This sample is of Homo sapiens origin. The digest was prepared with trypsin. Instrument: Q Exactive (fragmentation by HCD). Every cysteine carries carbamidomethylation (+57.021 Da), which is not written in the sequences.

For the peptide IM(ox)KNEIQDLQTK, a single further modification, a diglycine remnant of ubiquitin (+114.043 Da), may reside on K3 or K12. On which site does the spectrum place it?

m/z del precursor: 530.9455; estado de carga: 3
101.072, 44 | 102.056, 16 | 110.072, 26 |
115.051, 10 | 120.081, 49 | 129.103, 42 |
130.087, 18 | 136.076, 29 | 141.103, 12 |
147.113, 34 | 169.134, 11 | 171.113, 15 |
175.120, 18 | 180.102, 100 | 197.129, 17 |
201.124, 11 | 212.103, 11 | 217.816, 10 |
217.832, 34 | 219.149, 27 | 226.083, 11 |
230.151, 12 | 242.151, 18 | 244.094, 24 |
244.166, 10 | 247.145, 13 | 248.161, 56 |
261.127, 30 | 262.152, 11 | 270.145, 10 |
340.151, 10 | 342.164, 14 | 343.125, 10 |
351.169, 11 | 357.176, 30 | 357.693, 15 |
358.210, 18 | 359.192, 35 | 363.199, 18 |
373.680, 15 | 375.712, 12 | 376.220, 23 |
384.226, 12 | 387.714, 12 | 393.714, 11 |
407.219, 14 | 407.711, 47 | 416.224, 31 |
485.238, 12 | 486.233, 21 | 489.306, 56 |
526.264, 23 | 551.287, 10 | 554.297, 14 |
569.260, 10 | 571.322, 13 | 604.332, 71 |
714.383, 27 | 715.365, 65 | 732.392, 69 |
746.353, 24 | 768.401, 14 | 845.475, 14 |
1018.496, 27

y_4 at 489.306, y_5 at 604.332 and y_6 at 732.392 will fit K3 but will not fit K12. site: K3 | peptide: IM(ox)K(gg)NEIQDLQTK.

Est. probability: 0.99
Fragment assignments: 101.072 = imm Q, 102.056 = imm E, 129.103 = y_1-H2O, 130.087 = y_1-NH3, 147.113 = y_1, 180.102 = y_3-NH3^2, 197.129 = b_2-CH4SO, 226.083 = internal NE-H2O, 230.151 = y_2-H2O, 242.151 = internal IQ, 244.094 = internal NE, 248.161 = y_2, 261.127 = b_2, 357.176 = internal NEI, 357.693 = y_6-H2O^2, 358.210 = y_3-H2O, 359.192 = y_3-NH3, 373.680 = b_5^2, 376.220 = y_3, 485.238 = internal NEIQ, 486.233 = internal K(gg)NE, 489.306 = y_4, 604.332 = y_5, 714.383 = y_6-H2O, 715.365 = y_6-NH3, 732.392 = y_6, 746.353 = b_5, 845.475 = y_7